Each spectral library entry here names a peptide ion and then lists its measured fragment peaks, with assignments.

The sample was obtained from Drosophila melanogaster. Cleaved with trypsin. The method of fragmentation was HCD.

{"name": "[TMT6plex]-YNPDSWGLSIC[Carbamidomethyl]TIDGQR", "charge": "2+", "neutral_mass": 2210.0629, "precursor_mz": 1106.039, "data": [[110.072, 43], [112.087, 31, "Imm-R-NH3"], [116.071, 30], [120.081, 48], [136.076, 43, "Imm-Y"], [158.093, 56, "y1-NH3"], [159.092, 51, "Imm-W"], [173.129, 27, "internal LS-CO"], [173.150, 37], [175.119, 271, "y1"], [186.088, 66, "internal GQ"], [186.153, 37], [188.160, 59], [201.124, 27, "internal LS"], [226.119, 31], [227.856, 57], [230.170, 654, "tag ion"], [300.120, 30, "internal PDS"], [325.163, 50], [326.146, 68], [343.173, 43, "y3-NH3"], [360.200, 999, "y3"], [365.240, 211, "a1"], [393.234, 298, "b1"], [414.163, 27, "internal NPDS"], [458.200, 36, "y4-NH3"], [462.257, 24], [475.227, 34, "y4"], [479.283, 137, "a2"], [490.198, 28, "internal C[Carbamidomethyl]TID"], [507.278, 331, "b2"], [588.314, 34, "y5"], [604.331, 41, "b3"], [647.376, 28], [689.360, 43, "y6"], [719.358, 330, "b4"], [725.329, 25], [778.396, 29, "a5"], [806.391, 122, "b5"], [832.365, 25, "y7-NH3"], [849.389, 39, "y7"], [962.471, 31, "y8"], [964.478, 78, "a6"], [992.472, 64, "b6"], [1049.496, 223, "b7"], [1097.529, 25, "precursor-NH3²⁺"], [1134.584, 48, "a8"], [1162.579, 133, "b8"], [1219.610, 153, "y11"], [1231.598, 67, "b9-H2O"], [1249.609, 75, "b9"], [1405.689, 56, "y12"], [1474.715, 34, "y13-H2O"], [1492.725, 323, "y13"], [1590.726, 28, "y14-NH3"], [1607.745, 38, "y14"], [1686.790, 38, "y15-H2O"], [1704.805, 164, "y15"], [1801.818, 26, "y16-NH3"], [1818.844, 50, "y16"], [1851.886, 27, "b14"], [1981.919, 38], [2052.940, 67], [2056.948, 63]]}
Estimated probability: 0.99

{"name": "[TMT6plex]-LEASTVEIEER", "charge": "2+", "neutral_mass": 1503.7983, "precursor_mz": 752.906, "data": [[112.087, 105, "Imm-R-NH3"], [116.071, 117], [136.076, 182], [158.093, 170, "y1-NH3"], [173.150, 57], [175.119, 890, "y1"], [176.160, 63], [186.153, 71], [188.160, 121], [201.124, 90, "internal TV"], [213.087, 58], [215.139, 115, "internal EI-CO"], [226.119, 52], [229.119, 81, "internal VE"], [230.170, 999, "tag ion"], [231.098, 64, "internal EE-CO"], [241.082, 128, "internal EE-H2O"], [243.134, 115, "internal EI"], [259.093, 79, "internal EE"], [269.125, 107], [287.135, 144, "y2-NH3"], [304.162, 783, "y2"], [315.260, 247, "a1"], [343.255, 304, "b1"], [357.206, 65], [398.168, 93], [416.179, 53, "y3-NH3"], [433.205, 65, "y3"], [444.303, 130, "a2"], [458.282, 66], [470.225, 55], [472.298, 413, "b2"], [515.342, 59, "a3"], [543.336, 204, "b3"], [546.289, 311, "y4"], [572.325, 138], [612.358, 74, "b4-H2O"], [630.367, 222, "b4"], [675.333, 68, "y5"], [687.390, 61], [703.419, 56, "a5"], [713.404, 238, "b5-H2O"], [731.415, 516, "b5"], [743.901, 75, "precursor-H2O²⁺"], [774.402, 77, "y6"], [802.487, 55, "a6"], [812.474, 124, "b6-H2O"], [830.484, 326, "b6"], [875.448, 80, "y7"], [931.531, 60, "a7"], [959.527, 702, "b7"], [962.482, 161, "y8"], [1033.516, 288, "y9"], [1072.610, 111, "b8"], [1144.549, 75, "y10-H2O"], [1162.560, 308, "y10"], [1201.654, 138, "b9"], [1275.645, 201], [1329.660, 151], [1332.674, 86], [1346.682, 405], [1347.680, 649], [1349.691, 361], [1350.690, 460]]}
Estimated probability: 0.99

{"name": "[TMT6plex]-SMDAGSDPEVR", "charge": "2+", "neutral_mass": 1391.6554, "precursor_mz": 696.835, "data": [[112.087, 24, "Imm-R-NH3"], [115.087, 31], [116.071, 31], [136.076, 20], [142.098, 45], [147.113, 30], [158.093, 68, "y1-NH3"], [173.150, 26], [175.119, 328, "y1"], [176.160, 20], [186.153, 23], [187.071, 18, "internal DA"], [188.160, 20], [197.129, 72], [199.071, 20], [199.108, 53, "internal PE-CO"], [201.124, 26], [213.087, 22, "internal DP"], [215.139, 110], [217.082, 20], [227.103, 152, "internal PE"], [230.170, 197, "tag ion"], [241.082, 22], [247.083, 18], [257.161, 88, "y2-NH3"], [259.093, 17], [274.188, 457, "y2"], [275.171, 37], [288.119, 17], [289.207, 44, "a1"], [317.203, 92, "b1"], [326.171, 48, "internal PEV"], [343.198, 20], [368.193, 21], [376.276, 17], [386.203, 24, "y3-NH3"], [404.214, 17], [420.249, 37, "a2"], [440.251, 18], [448.243, 40, "b2"], [465.245, 20], [483.257, 97, "y4-NH3"], [491.286, 26], [500.283, 999, "y4"], [505.319, 15], [563.271, 306, "b3"], [605.336, 17], [634.308, 64, "b4"], [691.330, 69, "b5"], [750.367, 30, "a6"], [760.350, 20, "b6-H2O"], [778.363, 69, "b6"], [821.404, 47], [830.401, 86, "y8"], [875.379, 64, "b7-H2O"], [893.389, 530, "b7"], [1076.469, 24, "y10"], [1091.486, 25, "a9"], [1119.485, 51, "b9"], [1163.505, 20], [1234.537, 27], [1235.535, 37], [1237.549, 31], [1238.549, 39]]}
Estimated probability: 0.99

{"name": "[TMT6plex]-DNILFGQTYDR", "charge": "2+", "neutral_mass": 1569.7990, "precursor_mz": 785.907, "data": [[110.072, 194], [112.087, 95, "Imm-R-NH3"], [115.087, 55], [116.071, 91], [120.081, 320, "Imm-F"], [136.076, 369, "Imm-Y"], [147.113, 57], [158.056, 45], [158.093, 145, "y1-NH3"], [159.092, 98], [173.150, 43], [175.119, 999, "y1"], [183.113, 43], [186.088, 61, "internal GQ"], [186.153, 54], [188.160, 49], [200.140, 54, "internal NI-CO"], [212.103, 66], [213.087, 47], [228.135, 51, "internal NI"], [230.171, 415, "tag ion"], [237.124, 84], [248.181, 51], [270.109, 46], [273.120, 144, "y2-NH3"], [273.212, 108], [284.125, 51], [287.136, 45, "internal GQT"], [290.146, 47, "y2"], [345.198, 317, "b1"], [376.276, 68], [431.246, 132, "a2"], [436.184, 77, "y3-NH3"], [453.210, 45, "y3"], [459.241, 431, "b2"], [544.331, 390, "a3"], [554.258, 55, "y4"], [572.326, 474, "b3"], [579.336, 56], [657.415, 88, "a4"], [678.404, 42], [685.410, 504, "b4"], [733.449, 42], [734.454, 43], [739.339, 126, "y6"], [749.441, 57], [777.395, 45, "precursor-NH3²⁺"], [804.485, 53, "a5"], [832.480, 201, "b5"], [886.407, 196, "y7"], [889.501, 164, "b6"], [906.528, 51], [999.491, 206, "y8"], [1017.560, 99, "b7"], [1112.578, 77, "y9"], [1209.592, 56, "y10-NH3"], [1226.619, 333, "y10"], [1341.646, 85], [1395.667, 73], [1398.669, 60], [1412.684, 188], [1413.682, 268], [1415.694, 182], [1416.692, 221]]}
Estimated probability: 0.99